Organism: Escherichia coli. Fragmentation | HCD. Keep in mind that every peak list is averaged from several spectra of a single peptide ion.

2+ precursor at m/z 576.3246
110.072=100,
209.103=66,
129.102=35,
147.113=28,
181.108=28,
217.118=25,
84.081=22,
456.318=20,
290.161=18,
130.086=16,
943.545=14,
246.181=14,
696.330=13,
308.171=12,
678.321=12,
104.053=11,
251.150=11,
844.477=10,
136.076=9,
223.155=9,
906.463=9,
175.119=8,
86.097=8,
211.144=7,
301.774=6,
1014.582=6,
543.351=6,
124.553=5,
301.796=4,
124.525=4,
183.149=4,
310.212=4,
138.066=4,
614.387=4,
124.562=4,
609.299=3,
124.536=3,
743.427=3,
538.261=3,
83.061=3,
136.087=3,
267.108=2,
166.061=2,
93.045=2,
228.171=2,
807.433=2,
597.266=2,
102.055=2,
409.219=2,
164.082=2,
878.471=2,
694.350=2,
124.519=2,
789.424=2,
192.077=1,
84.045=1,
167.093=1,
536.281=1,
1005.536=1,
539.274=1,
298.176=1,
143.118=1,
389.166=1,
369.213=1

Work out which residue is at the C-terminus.
Threonine [T].

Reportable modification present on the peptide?
No.

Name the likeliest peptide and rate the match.
#1 HLGVEASLKPT, probability 99%

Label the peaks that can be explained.
110.072 imm. H | 217.118 y2 | 84.081 imm. K-NH3 | 290.161 b3-H2O | 308.171 b3 | 251.150 b2 | 844.477 y8 | 223.155 a2 | 86.097 imm. L/I | 1014.582 y10 | 807.433 b8 | 102.055 y1-H2O | 694.350 b7 | 789.424 b8-H2O | 84.045 imm. E-H2O | 536.281 b5

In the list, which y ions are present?
y2, y8 and y10.

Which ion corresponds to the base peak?
The peak at m/z 110.072 is assigned to imm. H, which represents the immonium ion of histidine.

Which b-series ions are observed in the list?
b2, b3, b5, b7 and b8.

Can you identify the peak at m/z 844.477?
m/z 844.477, ion y8, the last 8 residues (VEASLKPT), charge 1+.